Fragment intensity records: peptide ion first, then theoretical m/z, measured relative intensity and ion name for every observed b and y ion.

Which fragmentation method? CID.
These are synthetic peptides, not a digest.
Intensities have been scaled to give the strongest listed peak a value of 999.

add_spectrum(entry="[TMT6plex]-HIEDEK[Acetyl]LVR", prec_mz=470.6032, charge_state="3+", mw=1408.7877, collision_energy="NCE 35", productMz=[175.119, 184.118, 240.660, 274.187, 279.192, 305.182, 343.713, 362.695, 367.229, 387.271, 401.227, 427.216, 465.748, 480.313, 512.269, 522.290, 557.377, 568.811, 609.356, 618.345, 686.420, 724.383, 801.446, 853.425, 930.489, 1023.531], relInt=[210, 30, 90, 430, 80, 859, 50, 859, 999, 719, 140, 320, 60, 390, 619, 170, 579, 360, 310, 90, 290, 170, 759, 70, 130, 40], assignment=["y1", "b1^2+", "b2^2+", "y2", "y4^2+", "b3^2+", "y5^2+", "b4^2+", "b1", "y3", "y6^2+", "b5^2+", "y7^2+", "b2", "b6^2+", "y8^2+", "y4", "b7^2+", "b3", "b8^2+", "y5", "b4", "y6", "b5", "y7", "b6"])

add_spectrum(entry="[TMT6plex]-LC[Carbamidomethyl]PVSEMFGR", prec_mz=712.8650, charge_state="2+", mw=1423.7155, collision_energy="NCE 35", productMz=[232.140, 343.254, 363.666, 379.209, 413.200, 503.285, 510.249, 541.742, 600.338, 639.292, 699.406, 726.324, 786.438, 825.392, 915.481, 922.445, 1046.521, 1082.476, 1193.590, 1250.611], relInt=[10, 390, 10, 30, 20, 529, 559, 20, 50, 60, 190, 140, 130, 60, 669, 999, 320, 849, 120, 200], assignment=["y2", "b1", "y6^2+", "y3", "y7^2+", "b2", "y4", "y9^2+", "b3", "y5", "b4", "y6", "b5", "y7", "b6", "y8", "b7", "y9", "b8", "b9"])

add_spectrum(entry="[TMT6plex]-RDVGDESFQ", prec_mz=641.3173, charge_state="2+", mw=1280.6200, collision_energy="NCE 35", productMz=[294.145, 329.198, 381.177, 386.711, 451.232, 494.749, 501.298, 510.219, 568.283, 600.367, 625.246, 657.388, 682.268, 772.415, 781.336, 901.458, 988.490, 1135.558], relInt=[80, 30, 20, 909, 200, 210, 160, 40, 999, 80, 50, 20, 20, 330, 80, 40, 60, 130], assignment=["y2", "b4^2+", "y3", "b5^2+", "b6^2+", "b7^2+", "b2", "y4", "b8^2+", "b3", "y5", "b4", "y6", "b5", "y7", "b6", "b7", "b8"])